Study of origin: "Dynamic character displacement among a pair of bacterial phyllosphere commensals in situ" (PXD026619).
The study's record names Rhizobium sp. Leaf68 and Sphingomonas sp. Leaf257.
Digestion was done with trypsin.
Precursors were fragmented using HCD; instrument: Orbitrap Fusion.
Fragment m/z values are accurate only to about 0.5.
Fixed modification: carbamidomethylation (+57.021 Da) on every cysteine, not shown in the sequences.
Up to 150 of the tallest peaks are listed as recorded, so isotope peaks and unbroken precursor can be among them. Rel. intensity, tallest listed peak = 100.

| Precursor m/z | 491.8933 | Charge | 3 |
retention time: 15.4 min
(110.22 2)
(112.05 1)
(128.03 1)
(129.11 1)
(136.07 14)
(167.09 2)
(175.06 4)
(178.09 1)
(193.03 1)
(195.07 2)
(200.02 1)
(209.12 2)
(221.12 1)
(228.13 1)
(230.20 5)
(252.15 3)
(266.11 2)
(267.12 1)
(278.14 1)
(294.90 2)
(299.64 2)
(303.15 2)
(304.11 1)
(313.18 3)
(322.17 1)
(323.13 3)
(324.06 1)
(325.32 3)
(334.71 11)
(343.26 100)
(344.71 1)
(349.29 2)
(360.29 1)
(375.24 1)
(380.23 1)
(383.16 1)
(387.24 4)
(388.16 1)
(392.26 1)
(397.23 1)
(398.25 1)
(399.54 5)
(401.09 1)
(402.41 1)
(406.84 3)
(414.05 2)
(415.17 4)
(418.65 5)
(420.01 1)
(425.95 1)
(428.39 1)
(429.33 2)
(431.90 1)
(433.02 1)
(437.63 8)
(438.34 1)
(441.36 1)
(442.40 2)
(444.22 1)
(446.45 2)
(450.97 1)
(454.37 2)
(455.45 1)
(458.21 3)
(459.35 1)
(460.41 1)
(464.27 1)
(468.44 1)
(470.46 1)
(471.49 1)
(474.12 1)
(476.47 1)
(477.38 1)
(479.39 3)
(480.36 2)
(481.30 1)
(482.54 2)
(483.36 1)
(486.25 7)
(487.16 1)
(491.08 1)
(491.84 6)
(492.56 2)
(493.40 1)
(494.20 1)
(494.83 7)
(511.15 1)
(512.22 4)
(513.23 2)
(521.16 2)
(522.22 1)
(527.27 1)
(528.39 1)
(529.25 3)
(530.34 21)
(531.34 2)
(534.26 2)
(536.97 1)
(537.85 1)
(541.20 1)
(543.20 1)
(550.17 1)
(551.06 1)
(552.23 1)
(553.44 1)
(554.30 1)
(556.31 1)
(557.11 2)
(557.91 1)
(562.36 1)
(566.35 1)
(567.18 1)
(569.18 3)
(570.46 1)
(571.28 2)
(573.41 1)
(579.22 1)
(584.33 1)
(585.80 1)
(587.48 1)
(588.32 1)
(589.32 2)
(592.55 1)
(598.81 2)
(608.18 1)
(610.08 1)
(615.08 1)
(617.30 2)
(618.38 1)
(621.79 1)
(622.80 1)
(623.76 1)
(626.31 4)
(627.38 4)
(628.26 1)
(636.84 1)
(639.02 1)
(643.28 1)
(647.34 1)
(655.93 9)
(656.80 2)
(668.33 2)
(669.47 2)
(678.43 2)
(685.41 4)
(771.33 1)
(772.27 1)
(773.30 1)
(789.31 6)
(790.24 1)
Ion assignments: 175.06 (y1 +R); 230.20 (y3++ +RQ); 685.41 (y5 +PE); 343.26 (y5++); 429.33 (y7++ +GD); 494.83 (y8++ +M); 530.34 (y9++ +A); 598.81 (y10++ +H); 627.38 (y11++ +G); 655.93 (y12++ +G); 437.63 (y12+++); 415.17 (b4); 486.25 (b5 +A); 789.31 (b8 +MGD); 571.28 (y4-NH3); 668.33 (y5-NH3); 458.21 (a5); 136.07 (imm(Y)); 487.16 (b5 13C); 790.24 (b8 13C)
Putative peptide: YGGHAMGDPERQR
Confidence: very strong
Runners-up: -
Mods: none
Monoisotopic mass: 1472.6579 Da
Precursor mass error: +0.1 ppm
Matched intensity: 51%
From protein: Acetylglutamate kinase (argB, A0A7Y7QUV2)